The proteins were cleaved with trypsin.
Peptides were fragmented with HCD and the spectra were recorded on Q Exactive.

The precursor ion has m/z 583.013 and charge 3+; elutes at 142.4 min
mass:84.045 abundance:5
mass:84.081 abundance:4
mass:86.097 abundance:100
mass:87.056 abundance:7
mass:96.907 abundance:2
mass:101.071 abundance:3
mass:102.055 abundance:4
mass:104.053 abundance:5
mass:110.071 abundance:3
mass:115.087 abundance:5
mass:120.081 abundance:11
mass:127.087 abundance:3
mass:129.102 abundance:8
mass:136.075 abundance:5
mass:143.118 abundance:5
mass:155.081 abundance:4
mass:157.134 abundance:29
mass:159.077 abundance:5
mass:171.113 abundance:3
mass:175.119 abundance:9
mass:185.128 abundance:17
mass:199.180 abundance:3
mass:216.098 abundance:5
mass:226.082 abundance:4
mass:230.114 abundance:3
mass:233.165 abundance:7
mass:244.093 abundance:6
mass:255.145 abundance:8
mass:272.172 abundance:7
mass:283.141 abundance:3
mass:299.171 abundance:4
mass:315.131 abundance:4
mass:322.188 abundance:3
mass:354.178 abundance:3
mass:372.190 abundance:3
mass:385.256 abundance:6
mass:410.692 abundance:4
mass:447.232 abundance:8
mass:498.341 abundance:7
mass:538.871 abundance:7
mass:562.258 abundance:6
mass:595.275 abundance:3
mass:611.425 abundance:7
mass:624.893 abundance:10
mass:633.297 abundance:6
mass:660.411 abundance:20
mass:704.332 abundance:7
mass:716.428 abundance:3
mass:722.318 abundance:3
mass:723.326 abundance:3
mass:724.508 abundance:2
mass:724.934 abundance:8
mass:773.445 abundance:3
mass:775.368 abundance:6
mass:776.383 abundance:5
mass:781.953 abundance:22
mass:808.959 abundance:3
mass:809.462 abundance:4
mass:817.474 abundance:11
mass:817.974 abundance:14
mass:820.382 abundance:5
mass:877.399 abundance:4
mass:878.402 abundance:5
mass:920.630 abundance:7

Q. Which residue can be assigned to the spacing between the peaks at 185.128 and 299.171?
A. The spacing of 114.043 matches asparagine (N), whose residue mass is 114.043.

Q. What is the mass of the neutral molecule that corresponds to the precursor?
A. The value is 1746.017 Da, the product of (m/z − 1.00728) and 3.

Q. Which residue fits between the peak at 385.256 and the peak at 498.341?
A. For a gap of 113.085, the match is leucine or isoleucine (L/I), with residue mass 113.084.

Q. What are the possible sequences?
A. LANEAGDRPVILLLPR - near certain, 99%

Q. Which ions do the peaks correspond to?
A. 86.097: immonium L/I; 157.134: a2; 781.953: y14++; 660.411: y12++; 185.128: b2; 817.974: y15++ M+1; 817.474: y15++; 624.893: y11++; 175.119: y1; 255.145: y2-NH3; 724.934: y13++; 498.341: y4; 538.871: y9++; 272.172: y2; 611.425: y5; 87.056: immonium N; 920.630: y8; 244.093: int(NE); 385.256: y3; 216.098: int(NE-CO); 84.045: immonium E-H2O; 315.131: int(ANE); 226.082: int(NE-H2O); 299.171: b3; 809.462: y15-NH3++ M+1; 102.055: immonium E; 808.959: y15-NH3++; 773.445: y14-NH3++; 724.508: y6

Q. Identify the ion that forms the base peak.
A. For m/z 86.097, the assignment is immonium L/I: the immonium ion of leucine or isoleucine.

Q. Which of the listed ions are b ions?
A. b2 and b3.

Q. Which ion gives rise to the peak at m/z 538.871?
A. m/z 538.871 = y9++; the last 9 residues (RPVILLLPR), charge 2+.

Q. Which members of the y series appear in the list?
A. y1, y2, y3, y4, y5, y6, y8, y9, y11, y12, y13, y14 and y15.